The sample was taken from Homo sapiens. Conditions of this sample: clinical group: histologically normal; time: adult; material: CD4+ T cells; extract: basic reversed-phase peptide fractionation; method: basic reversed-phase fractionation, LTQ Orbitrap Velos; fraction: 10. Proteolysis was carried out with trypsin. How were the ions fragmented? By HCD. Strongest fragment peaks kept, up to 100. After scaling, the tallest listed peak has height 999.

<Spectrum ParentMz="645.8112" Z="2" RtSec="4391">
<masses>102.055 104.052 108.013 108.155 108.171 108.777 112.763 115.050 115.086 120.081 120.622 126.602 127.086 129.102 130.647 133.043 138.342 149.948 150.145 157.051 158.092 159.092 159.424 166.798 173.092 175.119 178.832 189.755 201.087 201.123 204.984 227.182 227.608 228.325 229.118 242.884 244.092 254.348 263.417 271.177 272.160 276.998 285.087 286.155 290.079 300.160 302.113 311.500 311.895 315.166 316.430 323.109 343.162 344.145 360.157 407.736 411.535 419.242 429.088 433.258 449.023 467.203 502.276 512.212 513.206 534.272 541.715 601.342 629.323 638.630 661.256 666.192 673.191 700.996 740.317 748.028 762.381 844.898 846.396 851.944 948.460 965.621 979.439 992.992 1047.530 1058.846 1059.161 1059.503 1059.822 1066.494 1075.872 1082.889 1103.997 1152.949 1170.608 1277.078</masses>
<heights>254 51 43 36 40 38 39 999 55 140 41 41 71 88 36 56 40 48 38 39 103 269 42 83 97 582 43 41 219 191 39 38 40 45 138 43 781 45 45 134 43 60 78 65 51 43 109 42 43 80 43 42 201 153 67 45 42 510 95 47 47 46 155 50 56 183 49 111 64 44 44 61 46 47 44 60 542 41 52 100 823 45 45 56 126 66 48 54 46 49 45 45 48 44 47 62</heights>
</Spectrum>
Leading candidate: (+43.01)-AEVWDLDMLR (secure)
Formula: C56H87N15O18S; Calculated mass: 1289.6074 Da; Intensity explained: 60%; Backbone bonds with an ion: 7 of 9; Source protein: Enhancer of mRNA-decapping protein 4 (EDC4, Q6P2E9); Position in protein: 264-273; Taxon: Homo sapiens
Annotated peaks: y1 (175.12) | y3 (419.24) | y4 (534.27) | y6 (762.38) | y7 (948.46) | y8 (1047.53) | b1 (115.05) | b2 (244.09) | b3 (343.16) | y1-NH3 (158.09) | y2-NH3 (271.18) | a3 (315.17) | EV-CO internal (201.12) | EV internal (229.12) | VW internal (286.16) | WD internal (302.11) | DLD internal (344.15) | LDM internal (360.16) | imm. E (102.06) | imm. M (104.05) | imm. W (159.09)